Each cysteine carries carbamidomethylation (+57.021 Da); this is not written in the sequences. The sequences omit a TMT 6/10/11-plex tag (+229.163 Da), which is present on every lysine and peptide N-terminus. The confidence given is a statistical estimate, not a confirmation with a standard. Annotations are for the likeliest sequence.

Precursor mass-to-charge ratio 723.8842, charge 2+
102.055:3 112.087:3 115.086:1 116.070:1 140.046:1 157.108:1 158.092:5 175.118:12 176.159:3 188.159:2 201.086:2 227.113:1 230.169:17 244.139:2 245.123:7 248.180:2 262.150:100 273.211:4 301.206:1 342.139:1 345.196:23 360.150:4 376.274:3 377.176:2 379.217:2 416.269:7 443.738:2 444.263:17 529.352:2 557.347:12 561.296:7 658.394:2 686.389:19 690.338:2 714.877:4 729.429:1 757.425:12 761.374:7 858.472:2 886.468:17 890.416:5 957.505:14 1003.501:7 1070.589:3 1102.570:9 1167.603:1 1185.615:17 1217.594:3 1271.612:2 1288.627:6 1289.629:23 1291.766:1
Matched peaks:
mz,ion
175.118,y1+ +R
262.150,y2+ +S
377.176,y3+ +D
561.296,y5+ +AI
690.338,y6+ +E
761.374,y7+ +A
890.416,y8+ +E
1003.501,y9+ +I
1102.570,y10+ +V
345.196,b1+ +D
444.263,b2+ +V
557.347,b3+ +I
686.389,b4+ +E
757.425,b5+ +A
886.468,b6+ +E
957.505,b7+ +A
1070.589,b8+ +I
1185.615,b9+ +D
157.108,y1-H2O+
158.092,y1-NH3+
244.139,y2-H2O+
245.123,y2-NH3+
360.150,y3-NH3+
1167.603,b9-H2O+
416.269,a2+
529.352,a3+
658.394,a4+
729.429,a5+
858.472,a6+
714.877,prec-H2O++
201.086,internal EA
102.055,immonium E
112.087,immonium R-NH3
230.169,tag ion
Best candidate: DVIEAEAIDSR, probability 0.99
Elemental formula: C58[13C]4H104N15[15N]O23; Calculated monoisotopic mass: 1445.7565 Da; Precursor mass error: -1.8 ppm; Bonds covered: 10 of 10; Taxon: Nematostella vectensis; Measured neutral mass: 1445.754 Da; Residues whose order the peaks leave open: none

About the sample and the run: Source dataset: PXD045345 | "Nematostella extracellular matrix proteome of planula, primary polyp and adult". The biological source of the sample is Nematostella vectensis. Recorded for this sample: material: decellularized mesoglea (extracellular matrix). Protease for the digest: trypsin. Instrument = Q Exactive.